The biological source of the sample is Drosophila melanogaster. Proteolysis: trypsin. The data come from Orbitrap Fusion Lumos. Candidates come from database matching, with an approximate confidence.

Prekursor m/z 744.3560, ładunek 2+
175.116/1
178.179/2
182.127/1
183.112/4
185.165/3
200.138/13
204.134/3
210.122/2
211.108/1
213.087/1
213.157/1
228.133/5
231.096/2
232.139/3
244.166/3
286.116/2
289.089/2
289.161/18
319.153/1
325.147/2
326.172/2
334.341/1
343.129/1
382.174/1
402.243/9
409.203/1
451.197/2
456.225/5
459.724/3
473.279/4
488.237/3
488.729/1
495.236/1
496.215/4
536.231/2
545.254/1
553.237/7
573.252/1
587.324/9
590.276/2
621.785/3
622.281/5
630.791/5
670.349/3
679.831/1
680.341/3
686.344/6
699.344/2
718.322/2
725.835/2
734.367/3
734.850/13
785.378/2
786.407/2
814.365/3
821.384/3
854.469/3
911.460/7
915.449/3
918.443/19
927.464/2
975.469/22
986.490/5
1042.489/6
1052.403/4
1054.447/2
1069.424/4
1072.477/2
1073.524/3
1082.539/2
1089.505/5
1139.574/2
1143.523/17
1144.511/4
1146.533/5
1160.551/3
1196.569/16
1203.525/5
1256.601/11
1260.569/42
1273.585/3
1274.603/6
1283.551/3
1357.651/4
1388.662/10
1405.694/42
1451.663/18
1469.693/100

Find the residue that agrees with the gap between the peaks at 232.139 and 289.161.
The spacing comes out at 57.022. That corresponds to glycine (G), residue mass 57.021.

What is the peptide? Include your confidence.
QVGGGNGPSM(ox)NALGGR (prob. 99%)

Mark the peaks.
175.116 y1
200.138 a2
210.122 b2-H2O
211.108 b2-NH3
228.133 b2
232.139 y2
289.161 y3
325.147 b4-NH3
382.174 b5-NH3
402.243 y4
459.724 y9^2+
473.279 y5
488.237 y10^2+
495.236 b6-H2O
496.215 b6-NH3
545.254 y11^2+
553.237 b7-NH3
587.324 y6
621.785 y14-H2O^2+
622.281 y14-NH3^2+
630.791 y14^2+
734.367 y7
821.384 y8
911.460 y10-CH4SO
918.443 y9
975.469 y10
1069.424 b12-NH3
1072.477 y11-NH3
1089.505 y11
1146.533 y12
1196.569 y14-CH4SO
1260.569 y14
Likely co-fragmented peptide: ETITDLDKDHDGK, charge 2, m/z 743.85; its peaks: y2 204.134, b2 231.096, y6 699.344, y7 814.365, y10 1143.523, y11 1256.601, y12 1357.651